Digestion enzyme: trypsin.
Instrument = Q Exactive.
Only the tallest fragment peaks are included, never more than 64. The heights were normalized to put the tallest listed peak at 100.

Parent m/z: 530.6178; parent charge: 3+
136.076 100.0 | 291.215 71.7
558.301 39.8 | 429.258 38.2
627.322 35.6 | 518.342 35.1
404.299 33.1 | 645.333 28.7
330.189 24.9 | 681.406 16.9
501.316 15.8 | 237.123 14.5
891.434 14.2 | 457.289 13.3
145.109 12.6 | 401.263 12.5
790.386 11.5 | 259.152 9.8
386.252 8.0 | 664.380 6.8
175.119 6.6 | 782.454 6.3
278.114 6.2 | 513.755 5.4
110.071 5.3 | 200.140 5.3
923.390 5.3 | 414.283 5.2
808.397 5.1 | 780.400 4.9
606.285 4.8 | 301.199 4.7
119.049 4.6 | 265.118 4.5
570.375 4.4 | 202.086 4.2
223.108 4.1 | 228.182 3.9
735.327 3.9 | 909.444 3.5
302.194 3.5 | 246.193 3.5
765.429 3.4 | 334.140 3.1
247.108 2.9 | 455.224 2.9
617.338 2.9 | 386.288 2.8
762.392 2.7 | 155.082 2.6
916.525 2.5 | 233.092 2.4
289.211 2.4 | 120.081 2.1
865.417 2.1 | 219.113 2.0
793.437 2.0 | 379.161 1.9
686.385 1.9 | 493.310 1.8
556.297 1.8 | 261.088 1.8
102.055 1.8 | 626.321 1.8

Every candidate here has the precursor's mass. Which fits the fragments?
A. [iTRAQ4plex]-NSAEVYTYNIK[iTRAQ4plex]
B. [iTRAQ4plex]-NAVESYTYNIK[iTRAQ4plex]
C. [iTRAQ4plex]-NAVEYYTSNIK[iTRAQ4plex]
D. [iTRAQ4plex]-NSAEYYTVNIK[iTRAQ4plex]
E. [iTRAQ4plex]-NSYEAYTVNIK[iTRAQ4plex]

B, sequence [iTRAQ4plex]-NAVESYTYNIK[iTRAQ4plex].

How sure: confident, 99%
Annotation: y1 = 291.22, y2 = 404.30, y3 = 518.34, y4 = 681.41, y5 = 782.45, b1 = 259.15, b2 = 330.19, b3 = 429.26, b4 = 558.30, b5 = 645.33, b6 = 808.40, b7 = 909.44, y2-H2O = 386.29, y3-NH3 = 501.32, y4-NH3 = 664.38, y5-NH3 = 765.43, b5-H2O = 627.32, b6-H2O = 790.39, b7-H2O = 891.43, a2 = 302.19, a3 = 401.26, a5 = 617.34, a6 = 780.40, YT-CO internal = 237.12, YT-H2O internal = 247.11, YT internal = 265.12, YN internal = 278.11, TYN internal = 379.16, imm. E = 102.06, imm. Y = 136.08, whole tag = 145.11